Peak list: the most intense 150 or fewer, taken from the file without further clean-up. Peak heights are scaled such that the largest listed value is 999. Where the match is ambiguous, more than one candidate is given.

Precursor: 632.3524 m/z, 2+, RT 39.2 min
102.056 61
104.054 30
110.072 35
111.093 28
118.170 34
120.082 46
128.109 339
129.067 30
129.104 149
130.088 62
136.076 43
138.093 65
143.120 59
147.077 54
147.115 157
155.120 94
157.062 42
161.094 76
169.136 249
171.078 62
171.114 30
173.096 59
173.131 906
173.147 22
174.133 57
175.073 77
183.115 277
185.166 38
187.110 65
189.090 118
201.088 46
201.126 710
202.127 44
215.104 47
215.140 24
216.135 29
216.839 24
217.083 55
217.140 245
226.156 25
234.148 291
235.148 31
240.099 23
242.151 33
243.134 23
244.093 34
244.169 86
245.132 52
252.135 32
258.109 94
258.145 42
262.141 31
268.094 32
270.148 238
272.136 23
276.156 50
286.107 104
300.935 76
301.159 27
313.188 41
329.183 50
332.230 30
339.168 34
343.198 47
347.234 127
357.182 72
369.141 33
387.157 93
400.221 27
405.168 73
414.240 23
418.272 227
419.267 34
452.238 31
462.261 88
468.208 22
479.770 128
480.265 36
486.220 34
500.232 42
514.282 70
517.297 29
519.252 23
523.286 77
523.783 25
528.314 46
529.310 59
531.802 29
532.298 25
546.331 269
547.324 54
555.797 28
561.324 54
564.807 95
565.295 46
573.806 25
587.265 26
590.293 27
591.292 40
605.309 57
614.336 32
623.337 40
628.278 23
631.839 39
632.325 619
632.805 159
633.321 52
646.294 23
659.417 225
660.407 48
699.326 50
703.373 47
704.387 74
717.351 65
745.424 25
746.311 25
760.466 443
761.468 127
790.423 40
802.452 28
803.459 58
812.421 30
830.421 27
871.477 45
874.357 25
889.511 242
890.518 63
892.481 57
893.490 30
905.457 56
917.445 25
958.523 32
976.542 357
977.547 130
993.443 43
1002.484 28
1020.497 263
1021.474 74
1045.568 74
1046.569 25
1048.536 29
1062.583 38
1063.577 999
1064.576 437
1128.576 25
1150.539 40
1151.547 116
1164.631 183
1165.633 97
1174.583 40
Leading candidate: VTSSETIQALSK (very strong, 99%)
Intensity explained: 57%
Bond coverage: 11 of 11
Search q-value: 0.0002
Precursor neutral mass: 1262.690 Da
Stretches of unproven order: none
Assigned peaks: Imm-E = 102.06, y1-H2O = 129.10, y1-NH3 = 130.09, SS-CO internal = 147.08, y1 = 147.12, SS-H2O internal = 157.06, TS-CO internal = 161.09, TS-H2O internal = 171.08, a2 = 173.13, a2 M+1 = 174.13, SS internal = 175.07, b2-H2O = 183.12, TS internal = 189.09, b2 = 201.13, b2 M+1 = 202.13, TI internal = 215.14, y2-H2O = 216.14, SE internal = 217.08, y2 = 234.15, IQ internal = 242.15, b3-H2O = 270.15, IQA internal = 313.19, y3 = 347.23, b4-H2O = 357.18, QALS internal = 400.22, TSSE internal = 405.17, TIQA internal = 414.24, y4 = 418.27, y9-H2O²⁺ = 479.77, y9-NH3²⁺ = 480.27, y10-H2O²⁺ = 523.29, y5-NH3 = 529.31, y5 = 546.33, y11-H2O²⁺ = 573.81, y6 = 659.42, y7 = 760.47, y7 M+1 = 761.47, y8 = 889.51, y8 M+1 = 890.52, y9 = 976.54, y9 M+1 = 977.55, y10-H2O = 1045.57, y10-H2O M+1 = 1046.57, y10 = 1063.58, y10 M+1 = 1064.58, y11 = 1164.63, y11 M+1 = 1165.63

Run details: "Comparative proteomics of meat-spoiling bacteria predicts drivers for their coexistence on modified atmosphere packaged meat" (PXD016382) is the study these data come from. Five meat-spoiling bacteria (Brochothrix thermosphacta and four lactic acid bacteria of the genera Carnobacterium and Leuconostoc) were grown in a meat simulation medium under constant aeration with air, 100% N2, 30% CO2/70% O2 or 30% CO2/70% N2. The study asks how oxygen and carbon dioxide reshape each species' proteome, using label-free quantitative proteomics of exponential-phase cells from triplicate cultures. Sample details: material: bacterial cells; medium: meat simulation medium; time: exponential growth phase. Enzymatic digestion was performed using trypsin. Run on Q Exactive HF-X, fragmented with HCD.